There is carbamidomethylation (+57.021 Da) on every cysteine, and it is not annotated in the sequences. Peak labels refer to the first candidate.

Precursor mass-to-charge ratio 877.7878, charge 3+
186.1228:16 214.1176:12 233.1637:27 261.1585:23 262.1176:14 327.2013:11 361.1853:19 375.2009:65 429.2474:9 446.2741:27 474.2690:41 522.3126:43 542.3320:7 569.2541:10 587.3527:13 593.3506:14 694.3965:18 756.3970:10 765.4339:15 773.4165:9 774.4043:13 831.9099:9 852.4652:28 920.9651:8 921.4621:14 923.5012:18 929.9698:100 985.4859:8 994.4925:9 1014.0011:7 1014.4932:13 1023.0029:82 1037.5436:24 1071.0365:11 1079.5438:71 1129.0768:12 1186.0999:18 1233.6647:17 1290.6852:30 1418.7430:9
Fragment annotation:
ion	m/z
y4+	522.3126
y5+	593.3506
y6+	694.3965
y7+	765.4339
y8+	852.4652
y9+	923.5012
y10+	1037.5436
y12+	1233.6647
y13+	1290.6852
y14+	1418.7430
y15++	774.4043
y16++	831.9099
y18++	929.9698
y19++	994.4925
y20++	1023.0029
y21++	1079.5438
y22++	1129.0768
y23++	1186.0999
b2+	261.1585
b3+	375.2009
b4+	474.2690
b5+	587.3527
b7+	773.4165
y18-H2O++	920.9651
y18-NH3++	921.4621
y19-H2O++	985.4859
y20-H2O++	1014.0011
y20-NH3++	1014.4932
y21-NH3++	1071.0365
b7-NH3+	756.3970
a2+	233.1637
a4+	446.2741
int NV-CO	186.1228
int NV	214.1176
int FN	262.1176
int NVL	327.2013
int FNV	361.1853
int PVDEQ	569.2541
Suggested sequence: IFNVLGEPVDEQGPVNASATAPIHR
Confidence: high
Mods: none
Calculated mass: 2630.3453 Da
Error: -1.4 ppm
Explained intensity: 98%
Cleavages seen: 18 of 24
Residues the ladder does not order: I1-F2, P8-V9, P14-V15, P22-R25

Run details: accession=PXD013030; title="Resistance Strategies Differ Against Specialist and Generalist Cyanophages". Sample details: organism: Synechococcus; treatment: cyanophage infection. Digestion protease: trypsin. MS instrument: Q Exactive | fragmentation: HCD.